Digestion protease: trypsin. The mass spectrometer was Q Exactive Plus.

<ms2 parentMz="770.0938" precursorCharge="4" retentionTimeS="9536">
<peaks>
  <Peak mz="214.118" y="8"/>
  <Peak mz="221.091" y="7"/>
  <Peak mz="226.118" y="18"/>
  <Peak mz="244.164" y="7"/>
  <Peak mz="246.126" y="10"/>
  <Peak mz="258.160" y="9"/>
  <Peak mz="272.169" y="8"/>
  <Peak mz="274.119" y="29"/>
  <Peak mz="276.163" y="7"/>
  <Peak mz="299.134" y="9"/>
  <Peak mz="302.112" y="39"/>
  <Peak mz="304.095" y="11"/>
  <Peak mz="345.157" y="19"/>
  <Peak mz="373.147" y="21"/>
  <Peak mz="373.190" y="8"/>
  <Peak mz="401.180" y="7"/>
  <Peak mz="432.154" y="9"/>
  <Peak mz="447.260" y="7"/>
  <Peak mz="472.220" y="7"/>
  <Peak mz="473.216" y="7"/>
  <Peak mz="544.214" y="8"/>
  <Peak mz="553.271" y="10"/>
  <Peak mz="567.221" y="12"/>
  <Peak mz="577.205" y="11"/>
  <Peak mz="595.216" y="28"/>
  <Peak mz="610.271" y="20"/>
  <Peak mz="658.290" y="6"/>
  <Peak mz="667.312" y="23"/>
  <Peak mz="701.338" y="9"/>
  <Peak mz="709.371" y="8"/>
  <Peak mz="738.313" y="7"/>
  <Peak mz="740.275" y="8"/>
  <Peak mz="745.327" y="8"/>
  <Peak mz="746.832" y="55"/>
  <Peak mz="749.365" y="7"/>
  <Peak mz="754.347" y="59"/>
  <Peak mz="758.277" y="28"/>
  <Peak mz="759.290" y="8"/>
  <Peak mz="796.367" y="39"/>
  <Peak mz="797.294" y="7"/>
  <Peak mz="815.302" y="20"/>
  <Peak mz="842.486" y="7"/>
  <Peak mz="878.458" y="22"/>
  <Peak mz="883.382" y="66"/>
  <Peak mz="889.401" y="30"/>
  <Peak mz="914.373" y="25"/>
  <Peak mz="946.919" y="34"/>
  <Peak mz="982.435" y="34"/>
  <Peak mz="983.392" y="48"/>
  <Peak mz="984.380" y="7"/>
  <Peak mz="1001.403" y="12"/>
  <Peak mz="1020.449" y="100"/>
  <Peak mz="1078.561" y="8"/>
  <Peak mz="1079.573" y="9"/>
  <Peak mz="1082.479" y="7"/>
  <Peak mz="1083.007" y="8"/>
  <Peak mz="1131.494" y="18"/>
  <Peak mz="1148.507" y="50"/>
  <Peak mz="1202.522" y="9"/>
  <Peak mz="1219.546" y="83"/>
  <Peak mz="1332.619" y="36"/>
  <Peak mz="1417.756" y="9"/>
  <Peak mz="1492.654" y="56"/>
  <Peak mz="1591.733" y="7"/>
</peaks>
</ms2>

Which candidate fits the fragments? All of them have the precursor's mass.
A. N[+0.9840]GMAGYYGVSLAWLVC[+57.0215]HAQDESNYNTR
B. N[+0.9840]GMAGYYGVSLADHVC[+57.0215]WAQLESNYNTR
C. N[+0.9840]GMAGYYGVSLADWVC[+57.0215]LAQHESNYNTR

Best fit: C
Matched b and y fragment ions: 15 for A, 16 for B and 25 for C.

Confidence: fairly high, 95%
Fragment ions:
- 276.16: y2
- 553.27: y4
- 667.31: y5
- 754.35: y6
- 883.38: y7
- 1020.45: y8
- 1148.51: y9
- 1219.55: y10
- 610.27: y10^2
- 1332.62: y11
- 1492.65: y12
- 746.83: y12^2
- 1591.73: y13
- 796.37: y13^2
- 889.40: y14^2
- 946.92: y15^2
- 982.44: y16^2
- 1082.48: y18^2
- 304.10: b3
- 432.15: b5
- 595.22: b6
- 758.28: b7
- 815.30: b8
- 914.37: b9
- 1001.40: b10
- 258.16: y2-18
- 1131.49: y9-17
- 1202.52: y10-17
- 738.31: y12-17^2
- 577.21: b6-18
- 740.28: b7-18
- 797.29: b8-18
- 983.39: b10-18
- 984.38: b10-17
- 567.22: a6
- 221.09: GY internal
- 246.13: C[+57.0215]L-28 internal
- 274.12: C[+57.0215]L internal
- 302.11: DW internal
- 345.16: C[+57.0215]LA internal
- 373.15: ADW internal
- 373.19: VC[+57.0215]L internal
- 401.18: DWV internal
- 472.22: ADWV internal
- 473.22: C[+57.0215]LAQ internal